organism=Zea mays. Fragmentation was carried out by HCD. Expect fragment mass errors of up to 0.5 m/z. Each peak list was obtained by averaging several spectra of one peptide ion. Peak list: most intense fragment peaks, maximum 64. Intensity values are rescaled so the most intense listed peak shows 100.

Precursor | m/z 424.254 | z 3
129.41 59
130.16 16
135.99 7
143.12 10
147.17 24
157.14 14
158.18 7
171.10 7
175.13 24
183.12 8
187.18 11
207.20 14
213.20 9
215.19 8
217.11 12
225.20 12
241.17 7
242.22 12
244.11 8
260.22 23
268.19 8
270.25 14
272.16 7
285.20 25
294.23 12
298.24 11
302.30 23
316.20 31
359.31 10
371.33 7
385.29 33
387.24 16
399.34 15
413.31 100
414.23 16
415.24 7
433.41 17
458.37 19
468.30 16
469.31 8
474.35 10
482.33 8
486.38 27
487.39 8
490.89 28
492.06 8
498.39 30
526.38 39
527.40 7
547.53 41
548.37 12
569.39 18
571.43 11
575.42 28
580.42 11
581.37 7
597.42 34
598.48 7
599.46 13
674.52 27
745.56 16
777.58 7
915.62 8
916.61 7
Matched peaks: y_1+ = 147.17; y_2+ = 260.22; y_3+ = 359.31; y_4+ = 474.35; y_5+ = 575.42; y_6+ = 674.52; y_7+ = 745.56; b_2+ = 285.20; b_2++ = 143.12; b_3+ = 413.31; b_3++ = 207.20; b_4+ = 526.38; b_5+ = 597.42; b_7++ = 399.34; y_1-NH3+ = 130.16; y_2-H2O+ = 242.22; b_2-NH3+ = 268.19; b_5-NH3+ = 580.42; a_3+ = 385.29; a_4+ = 498.39; b_3+ iso1 = 414.23; b_4+ iso1 = 527.40; b_5+ iso1 = 598.48
Candidate sequences:
  RQQLAVTDVLK, probability 0.99
Mods: none
Molecular formula: C55H99N17O17
Cleavages seen: 9 of 10
Order not fixed by the main ion series: R1-Q2